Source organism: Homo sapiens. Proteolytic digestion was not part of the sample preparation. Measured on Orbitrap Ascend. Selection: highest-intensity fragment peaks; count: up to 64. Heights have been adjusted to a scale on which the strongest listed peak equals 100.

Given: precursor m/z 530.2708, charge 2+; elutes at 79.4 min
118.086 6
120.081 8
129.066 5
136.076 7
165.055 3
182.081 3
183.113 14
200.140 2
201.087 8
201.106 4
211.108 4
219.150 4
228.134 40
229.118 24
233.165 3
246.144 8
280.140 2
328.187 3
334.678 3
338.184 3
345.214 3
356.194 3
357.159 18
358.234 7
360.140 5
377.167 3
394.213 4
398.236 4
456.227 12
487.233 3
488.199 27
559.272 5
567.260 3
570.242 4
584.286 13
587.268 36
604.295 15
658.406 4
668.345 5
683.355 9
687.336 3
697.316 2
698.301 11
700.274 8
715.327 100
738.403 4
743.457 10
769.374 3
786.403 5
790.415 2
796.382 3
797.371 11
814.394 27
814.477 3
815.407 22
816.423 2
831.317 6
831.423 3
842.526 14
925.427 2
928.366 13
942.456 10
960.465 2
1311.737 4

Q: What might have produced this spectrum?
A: MPMQVQVQV (probable, 95%)

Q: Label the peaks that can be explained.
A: y1 118.086, y2 246.144, y3 345.214, b3 360.140, b4 488.199, b5 587.268, b6 715.327, b7 814.394, b8 942.456, y2-H2O 228.134, y2-NH3 229.118, y3-NH3 328.187, b5-NH3 570.242, b6-H2O 697.316, b6-NH3 698.301, b7-H2O 796.382, b7-NH3 797.371, b8-NH3 925.427, a2 201.106, a5 559.272, a6 687.336, a7 786.403, int QVQ 356.194, int PMQ 357.159, int PMQV 456.227, int MQVQ 487.233, int PMQVQ 584.286, int PMQVQV 683.355